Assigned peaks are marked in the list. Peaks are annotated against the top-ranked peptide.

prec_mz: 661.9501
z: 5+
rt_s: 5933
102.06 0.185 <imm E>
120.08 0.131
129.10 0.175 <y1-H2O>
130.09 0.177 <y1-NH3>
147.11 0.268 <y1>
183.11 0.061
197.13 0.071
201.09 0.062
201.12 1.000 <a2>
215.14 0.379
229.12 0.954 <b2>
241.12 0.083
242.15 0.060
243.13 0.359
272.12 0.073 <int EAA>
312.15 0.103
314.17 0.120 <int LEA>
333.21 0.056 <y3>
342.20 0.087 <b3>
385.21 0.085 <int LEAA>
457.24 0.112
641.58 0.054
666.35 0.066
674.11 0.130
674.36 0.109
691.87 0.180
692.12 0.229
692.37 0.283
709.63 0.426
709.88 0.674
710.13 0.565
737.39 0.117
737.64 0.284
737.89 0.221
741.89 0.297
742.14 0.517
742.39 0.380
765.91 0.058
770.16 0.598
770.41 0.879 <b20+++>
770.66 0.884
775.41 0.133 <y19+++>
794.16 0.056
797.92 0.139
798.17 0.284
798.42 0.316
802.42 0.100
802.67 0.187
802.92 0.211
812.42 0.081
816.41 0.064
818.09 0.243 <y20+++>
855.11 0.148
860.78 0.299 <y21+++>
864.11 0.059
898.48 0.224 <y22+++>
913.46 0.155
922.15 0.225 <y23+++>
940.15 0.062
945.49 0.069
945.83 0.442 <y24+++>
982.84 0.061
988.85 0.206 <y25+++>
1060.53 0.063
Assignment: VELEAALQQAKEELARMLREYQELMSVK (confidence 0.90)
Mods: none | Calculated mass: 3304.7159 Da | Error: -0.5 ppm | Matched intensity: 38% | Protein: Keratin, type II cytoskeletal 4 (KRT4, P19013) | Precursor neutral mass: 3304.714 Da

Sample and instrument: The analysed material came from Homo sapiens. Digest: trypsin. Fragmentation technique: HCD.